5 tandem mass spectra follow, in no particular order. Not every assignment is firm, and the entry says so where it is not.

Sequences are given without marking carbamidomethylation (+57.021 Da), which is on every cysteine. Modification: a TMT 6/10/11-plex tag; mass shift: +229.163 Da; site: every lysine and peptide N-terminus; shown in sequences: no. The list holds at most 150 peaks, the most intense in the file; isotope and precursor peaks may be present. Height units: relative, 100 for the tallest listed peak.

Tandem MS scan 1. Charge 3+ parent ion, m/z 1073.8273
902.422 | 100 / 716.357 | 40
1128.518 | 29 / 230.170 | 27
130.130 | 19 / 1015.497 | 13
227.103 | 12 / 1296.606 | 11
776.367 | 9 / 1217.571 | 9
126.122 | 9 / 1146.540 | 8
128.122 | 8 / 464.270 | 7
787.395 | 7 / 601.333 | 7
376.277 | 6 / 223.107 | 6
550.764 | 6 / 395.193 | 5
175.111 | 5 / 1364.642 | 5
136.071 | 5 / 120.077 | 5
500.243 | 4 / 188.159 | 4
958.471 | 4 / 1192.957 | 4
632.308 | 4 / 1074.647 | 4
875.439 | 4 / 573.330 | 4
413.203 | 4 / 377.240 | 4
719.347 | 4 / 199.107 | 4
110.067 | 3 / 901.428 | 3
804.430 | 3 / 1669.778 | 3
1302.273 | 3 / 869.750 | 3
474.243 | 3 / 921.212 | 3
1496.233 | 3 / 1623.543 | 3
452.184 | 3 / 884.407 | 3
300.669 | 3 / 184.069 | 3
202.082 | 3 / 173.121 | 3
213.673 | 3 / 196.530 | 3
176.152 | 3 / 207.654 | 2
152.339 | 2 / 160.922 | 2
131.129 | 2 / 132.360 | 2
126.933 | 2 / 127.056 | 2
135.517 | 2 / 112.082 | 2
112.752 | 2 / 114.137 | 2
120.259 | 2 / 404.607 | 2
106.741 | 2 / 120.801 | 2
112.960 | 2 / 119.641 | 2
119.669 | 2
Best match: FSHDADPEVSYNSIFAM(+15.99)GMVGSGTNNAR (tentative); alternatively FSHDADPEVSYNSIFAMGM(+15.99)VGSGTNNAR (doubtful)
Too few site-determining ions to place the modification firmly.
Protein: 26S proteasome non-ATPase regulatory subunit 2 (PSMD2, Q13200)
Location: 713-740
What each peak is, taking the likeliest candidate: y4 474.243 | y6 632.308 | y7 719.347 | y8 776.367 | y9 875.439 | b1 377.240 | b2 464.270 | b3 601.333 | b4 716.357 | b5 787.395 | b6 902.422 | b7^2+ 500.243 | b8 1128.518 | y12-64 1146.540 | y13-64 1217.571 | y14-64 1364.642 | b6-18 884.407 | b10-18 1296.606 | a3 573.330 | int. PE-28 199.107 | int. NS 202.082 | int. PE 227.103 | int. PEVS 413.203 | tag ion 230.170 | reporter 126.122 | reporter 128.122 | reporter 130.130

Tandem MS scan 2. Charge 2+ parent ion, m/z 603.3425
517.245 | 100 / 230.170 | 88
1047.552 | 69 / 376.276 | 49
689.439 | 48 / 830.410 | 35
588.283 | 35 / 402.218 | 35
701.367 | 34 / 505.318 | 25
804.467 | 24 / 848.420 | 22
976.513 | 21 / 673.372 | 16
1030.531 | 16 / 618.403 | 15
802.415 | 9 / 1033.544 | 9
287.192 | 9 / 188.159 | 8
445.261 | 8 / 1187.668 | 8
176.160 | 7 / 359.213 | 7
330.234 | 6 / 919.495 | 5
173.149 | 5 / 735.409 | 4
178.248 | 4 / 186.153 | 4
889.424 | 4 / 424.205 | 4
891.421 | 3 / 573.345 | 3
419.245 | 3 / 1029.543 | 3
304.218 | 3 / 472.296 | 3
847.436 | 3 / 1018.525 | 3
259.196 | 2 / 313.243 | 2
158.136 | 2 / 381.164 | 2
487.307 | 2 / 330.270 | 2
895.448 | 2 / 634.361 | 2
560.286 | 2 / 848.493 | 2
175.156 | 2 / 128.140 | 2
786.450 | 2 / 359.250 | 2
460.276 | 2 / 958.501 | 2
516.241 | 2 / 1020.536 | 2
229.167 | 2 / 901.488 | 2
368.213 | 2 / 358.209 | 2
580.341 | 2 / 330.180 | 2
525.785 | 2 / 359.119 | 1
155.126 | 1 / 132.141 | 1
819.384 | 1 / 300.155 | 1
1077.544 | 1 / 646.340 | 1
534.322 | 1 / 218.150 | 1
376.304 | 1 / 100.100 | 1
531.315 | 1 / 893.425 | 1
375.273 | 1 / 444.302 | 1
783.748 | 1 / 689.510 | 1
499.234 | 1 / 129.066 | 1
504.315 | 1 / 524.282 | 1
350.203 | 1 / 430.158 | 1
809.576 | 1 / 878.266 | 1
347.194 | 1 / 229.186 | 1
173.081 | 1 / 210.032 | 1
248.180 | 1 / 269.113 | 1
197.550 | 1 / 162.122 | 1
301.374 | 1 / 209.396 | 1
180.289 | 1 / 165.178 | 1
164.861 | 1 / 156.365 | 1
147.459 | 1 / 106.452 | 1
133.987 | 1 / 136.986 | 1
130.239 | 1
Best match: GDDALEK (confident)
Theoretical neutral mass: 1204.6705 Da
Error: -0.1 ppm
Protein: Phosphoserine aminotransferase (PSAT1, Q9Y617)
Location: 312-318
What each peak is: y1 376.276 | y2 505.318 | y3 618.403 | y4 689.439 | y5 804.467 | y6 919.495 | b1 287.192 | b2 402.218 | b3 517.245 | b4 588.283 | b5 701.367 | b6 830.410 | y1-17 359.250 | y2-18 487.307 | y5-18 786.450 | y6-18 901.488 | b3-18 499.234 | a1 259.196 | a4 560.286 | a5 673.372 | a6 802.415 | int. DAL 300.155 | tag ion 230.170 | reporter 128.140

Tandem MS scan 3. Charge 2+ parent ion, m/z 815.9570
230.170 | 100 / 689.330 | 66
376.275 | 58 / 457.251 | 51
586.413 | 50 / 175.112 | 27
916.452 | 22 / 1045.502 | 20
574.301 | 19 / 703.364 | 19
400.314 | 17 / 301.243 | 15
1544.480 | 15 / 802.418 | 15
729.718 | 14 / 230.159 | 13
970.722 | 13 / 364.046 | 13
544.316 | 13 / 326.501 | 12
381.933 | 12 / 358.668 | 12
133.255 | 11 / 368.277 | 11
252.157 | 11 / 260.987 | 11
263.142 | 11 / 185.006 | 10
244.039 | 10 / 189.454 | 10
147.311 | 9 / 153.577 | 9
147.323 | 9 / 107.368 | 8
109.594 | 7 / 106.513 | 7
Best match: SQEDLNEPIK (confident)
Theoretical neutral mass: 1629.8979 Da
Error: +0.9 ppm
Protein: CLIP-associating protein 1 (CLASP1, Q7Z460)
Location: 1196-1205
What each peak is: y1 376.275 | y3 586.413 | b3 574.301 | b4 689.330 | b5 802.418 | b6 916.452 | b7 1045.502 | tag ion 230.170

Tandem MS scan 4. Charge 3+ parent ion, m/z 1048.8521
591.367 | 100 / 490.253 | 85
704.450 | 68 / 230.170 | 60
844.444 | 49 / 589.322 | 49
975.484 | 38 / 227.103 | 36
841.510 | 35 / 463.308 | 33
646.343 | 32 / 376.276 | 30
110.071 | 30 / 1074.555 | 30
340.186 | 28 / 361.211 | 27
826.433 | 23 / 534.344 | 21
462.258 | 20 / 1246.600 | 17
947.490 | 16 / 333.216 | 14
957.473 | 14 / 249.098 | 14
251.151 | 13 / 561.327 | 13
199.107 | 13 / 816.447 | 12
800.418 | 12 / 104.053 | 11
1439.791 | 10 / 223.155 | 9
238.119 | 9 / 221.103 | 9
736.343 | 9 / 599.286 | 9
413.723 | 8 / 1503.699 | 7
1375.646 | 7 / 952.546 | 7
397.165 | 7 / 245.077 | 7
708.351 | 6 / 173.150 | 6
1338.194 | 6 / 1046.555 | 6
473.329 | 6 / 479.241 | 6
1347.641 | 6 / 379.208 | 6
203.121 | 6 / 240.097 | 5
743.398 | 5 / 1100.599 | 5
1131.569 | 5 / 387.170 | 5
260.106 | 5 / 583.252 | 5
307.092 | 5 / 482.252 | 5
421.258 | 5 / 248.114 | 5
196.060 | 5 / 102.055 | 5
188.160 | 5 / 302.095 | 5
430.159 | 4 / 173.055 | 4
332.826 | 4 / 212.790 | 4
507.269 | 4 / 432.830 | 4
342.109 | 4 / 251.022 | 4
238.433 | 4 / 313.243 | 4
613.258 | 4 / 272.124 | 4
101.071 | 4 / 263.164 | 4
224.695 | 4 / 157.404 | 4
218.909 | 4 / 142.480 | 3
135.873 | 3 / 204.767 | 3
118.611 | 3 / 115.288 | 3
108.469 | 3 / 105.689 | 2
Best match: MEVGPTMVGDEQSDPELMQHLGASK (confident)
Theoretical neutral mass: 3143.5343 Da
Error: +0.1 ppm
Protein: GTP cyclohydrolase 1 feedback regulatory protein (GCHFR, P30047)
Location: 12-36
What each peak is: y1 376.276 | y2 463.308 | y3 534.344 | y4 591.367 | y5 704.450 | y6 841.510 | y6^2+ 421.258 | y8 1100.599 | y11 1439.791 | b1 361.211 | b2 490.253 | b3 589.322 | b4 646.343 | b5 743.398 | b6 844.444 | b7 975.484 | b8 1074.555 | b9 1131.569 | b10 1246.600 | b11 1375.646 | b12 1503.699 | y2-18^2+ 223.155 | y7-17 952.546 | b6-18 826.433 | b7-18 957.473 | a1 333.216 | a2 462.258 | a3 561.327 | a6 816.447 | a7 947.490 | a8 1046.555 | a11 1347.641 | int. GD 173.055 | int. PT 199.107 | int. PE 227.103 | int. DE 245.077 | int. HL 251.151 | int. MQ 260.106 | int. VGD 272.124 | int. PEL 340.186 | int. QHL 379.208 | int. GPTM 387.170 | int. MQH 397.165 | int. GDEQ 430.159 | int. PELMQ 599.286 | int. PELMQH 736.343 | imm(Q) 101.071 | imm(E) 102.055 | imm(M) 104.053 | imm(H) 110.071 | tag ion 230.170

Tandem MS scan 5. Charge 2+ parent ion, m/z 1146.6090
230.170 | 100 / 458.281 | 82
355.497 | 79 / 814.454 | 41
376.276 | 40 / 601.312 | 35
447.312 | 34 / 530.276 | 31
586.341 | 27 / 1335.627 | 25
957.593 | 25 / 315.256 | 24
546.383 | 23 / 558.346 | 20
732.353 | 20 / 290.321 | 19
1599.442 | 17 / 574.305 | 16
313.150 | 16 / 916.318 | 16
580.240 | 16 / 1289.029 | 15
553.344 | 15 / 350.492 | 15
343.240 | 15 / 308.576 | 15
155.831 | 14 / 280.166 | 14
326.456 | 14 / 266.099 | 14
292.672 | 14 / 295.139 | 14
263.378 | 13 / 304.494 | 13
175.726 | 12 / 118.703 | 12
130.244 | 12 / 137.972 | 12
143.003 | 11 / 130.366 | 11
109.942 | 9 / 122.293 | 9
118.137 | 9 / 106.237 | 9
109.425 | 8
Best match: LDQLDGSFDDPNTVVAK (fairly confident)
Theoretical neutral mass: 2291.2051 Da
Error: -0.7 ppm
Protein: Protein Hook homolog 1 (HOOK1, Q9UJC3)
Location: 229-245
What each peak is: y1 376.276 | y2 447.312 | y3 546.383 | y7 957.593 | b2 458.281 | b3 586.341 | b5 814.454 | b10 1335.627 | a1 315.256 | a3 558.346 | int. PNT-18 295.139 | int. PNT 313.150 | tag ion 230.170

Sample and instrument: The sample is from Homo sapiens. Protease for the digest: trypsin. Instrument for these spectra: Q Exactive.